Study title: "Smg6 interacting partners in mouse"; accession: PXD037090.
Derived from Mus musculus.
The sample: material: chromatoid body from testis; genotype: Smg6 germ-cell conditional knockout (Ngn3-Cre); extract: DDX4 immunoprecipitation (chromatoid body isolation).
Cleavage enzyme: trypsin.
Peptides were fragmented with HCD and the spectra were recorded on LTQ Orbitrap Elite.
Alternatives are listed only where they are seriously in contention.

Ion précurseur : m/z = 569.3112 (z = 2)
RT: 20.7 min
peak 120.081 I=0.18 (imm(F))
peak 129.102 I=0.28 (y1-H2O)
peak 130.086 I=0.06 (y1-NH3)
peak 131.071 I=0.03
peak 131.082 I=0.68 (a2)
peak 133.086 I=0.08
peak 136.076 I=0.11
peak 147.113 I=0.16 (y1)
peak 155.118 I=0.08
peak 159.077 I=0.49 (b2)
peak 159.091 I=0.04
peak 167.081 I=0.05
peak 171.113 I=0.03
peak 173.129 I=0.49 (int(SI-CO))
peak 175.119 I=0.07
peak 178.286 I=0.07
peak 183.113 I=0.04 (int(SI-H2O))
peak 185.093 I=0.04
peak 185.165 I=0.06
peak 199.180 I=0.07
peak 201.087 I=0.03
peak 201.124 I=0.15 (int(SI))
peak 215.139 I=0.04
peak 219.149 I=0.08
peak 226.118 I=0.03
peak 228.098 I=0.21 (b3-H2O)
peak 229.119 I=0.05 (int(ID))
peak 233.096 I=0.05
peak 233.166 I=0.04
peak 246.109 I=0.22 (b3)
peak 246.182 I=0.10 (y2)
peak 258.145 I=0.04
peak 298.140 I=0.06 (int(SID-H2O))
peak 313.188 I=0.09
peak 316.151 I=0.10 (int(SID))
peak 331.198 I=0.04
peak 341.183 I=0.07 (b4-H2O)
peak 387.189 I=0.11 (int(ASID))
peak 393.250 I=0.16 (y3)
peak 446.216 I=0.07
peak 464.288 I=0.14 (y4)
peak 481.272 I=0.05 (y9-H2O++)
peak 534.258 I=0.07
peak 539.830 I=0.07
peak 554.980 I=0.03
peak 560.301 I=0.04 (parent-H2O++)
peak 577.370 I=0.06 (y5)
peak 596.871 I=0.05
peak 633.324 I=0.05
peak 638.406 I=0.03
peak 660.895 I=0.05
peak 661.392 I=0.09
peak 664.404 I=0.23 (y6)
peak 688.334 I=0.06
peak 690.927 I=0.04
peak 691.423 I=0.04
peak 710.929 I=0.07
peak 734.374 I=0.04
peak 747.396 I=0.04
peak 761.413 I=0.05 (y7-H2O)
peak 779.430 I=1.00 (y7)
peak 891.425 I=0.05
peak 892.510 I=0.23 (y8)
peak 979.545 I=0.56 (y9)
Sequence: SASIDSLAFVK
How sure: almost certain
Other contenders: none
Theoretical neutral mass: 1136.6077 Da | Intensity explained: 75% | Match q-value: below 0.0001 | Protein's organism: Mus musculus | Neutral mass: 1136.608 Da